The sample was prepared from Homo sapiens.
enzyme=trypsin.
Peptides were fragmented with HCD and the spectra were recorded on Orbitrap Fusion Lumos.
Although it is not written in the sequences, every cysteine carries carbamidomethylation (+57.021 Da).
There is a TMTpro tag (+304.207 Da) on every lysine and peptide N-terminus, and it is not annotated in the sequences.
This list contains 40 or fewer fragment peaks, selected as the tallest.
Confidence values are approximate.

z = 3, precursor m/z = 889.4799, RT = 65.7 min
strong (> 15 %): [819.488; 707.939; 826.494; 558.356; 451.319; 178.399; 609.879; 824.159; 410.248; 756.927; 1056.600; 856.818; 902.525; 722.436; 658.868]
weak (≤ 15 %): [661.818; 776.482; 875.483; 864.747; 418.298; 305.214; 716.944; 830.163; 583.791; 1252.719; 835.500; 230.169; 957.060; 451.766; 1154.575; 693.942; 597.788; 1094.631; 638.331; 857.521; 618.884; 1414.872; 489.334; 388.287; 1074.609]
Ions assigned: whole tag 305.21 | y5++ 410.25 | b1 418.30 | y1 451.32 | y6-H3PO4++ 451.77 | b2 489.33 | b3-H3PO4 558.36 | b6-H3PO4++ 609.88 | b6++ 658.87 | b8-H3PO4++ 707.94 | y4 722.44 | b8++ 756.93 | y5 819.49 | p-H3PO4+++ 856.82 | PMKPV internal 857.52 | b11-H3PO4++ 875.48 | y6-H3PO4 902.53 | y13-H3PO4++ 957.06 | y8-H3PO4 1056.60 | y8 1154.58 | y10-H3PO4 1252.72 | b8-H3PO4 1414.87
Ranking:
1. LAS(ph)PMKPVPGT(ph)PPSSK (secure, 99%)
Precursor error: +1.6 ppm; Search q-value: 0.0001; Protein: Mediator of RNA polymerase II transcription subunit 1 (MED1, Q15648); Residues: 1205-1220